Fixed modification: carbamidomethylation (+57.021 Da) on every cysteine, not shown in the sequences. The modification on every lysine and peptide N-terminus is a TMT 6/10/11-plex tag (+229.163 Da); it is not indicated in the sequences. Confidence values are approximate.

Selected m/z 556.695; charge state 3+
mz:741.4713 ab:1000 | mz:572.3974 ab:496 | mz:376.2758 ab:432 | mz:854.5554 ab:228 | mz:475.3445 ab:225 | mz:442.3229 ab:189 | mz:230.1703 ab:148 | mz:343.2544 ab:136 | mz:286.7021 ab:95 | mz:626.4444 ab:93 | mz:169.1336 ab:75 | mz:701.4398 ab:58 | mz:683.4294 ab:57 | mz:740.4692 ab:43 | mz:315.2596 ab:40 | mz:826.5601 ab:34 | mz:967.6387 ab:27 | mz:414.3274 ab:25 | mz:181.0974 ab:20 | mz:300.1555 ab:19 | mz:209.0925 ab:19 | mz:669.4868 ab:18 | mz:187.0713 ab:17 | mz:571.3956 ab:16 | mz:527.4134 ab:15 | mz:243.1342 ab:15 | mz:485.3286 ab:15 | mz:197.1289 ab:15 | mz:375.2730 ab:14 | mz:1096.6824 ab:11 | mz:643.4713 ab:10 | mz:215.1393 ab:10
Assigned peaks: 169.1336 (PV-CO internal) | 187.0713 (AD internal) | 197.1289 (PV internal) | 215.1393 (LE-CO internal) | 230.1703 (intact tag) | 243.1342 (LE internal) | 286.7021 (y3++) | 300.1555 (LAD internal) | 315.2596 (a1) | 343.2544 (b1) | 376.2758 (y1) | 414.3274 (a2) | 442.3229 (b2) | 475.3445 (y2) | 527.4134 (a3) | 572.3974 (y3) | 626.4444 (b4) | 683.4294 (y4-H2O) | 701.4398 (y4) | 741.4713 (b5) | 826.5601 (a6) | 854.5554 (b6) | 967.6387 (b7) | 1096.6824 (b8)
Best match: LVLADLLEPVK, 99%
PTMs: only the fixed ones; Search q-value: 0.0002; Protein match: U3 small nucleolar RNA-associated protein 14 homolog A (UTP14A, Q9BVJ6); Location: 85-95; Protein's organism: Homo sapiens

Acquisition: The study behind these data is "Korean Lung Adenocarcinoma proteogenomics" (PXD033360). Sample origin: Homo sapiens. Sample conditions: material: lung tissue; clinical group: never-smoker lung adenocarcinoma without EGFR or ALK alteration; extract: tryptic peptides, high-pH reversed-phase fraction, global proteome; fraction: 21. The enzyme used for digestion was trypsin. Fragment spectra were generated by HCD and measured on Q Exactive.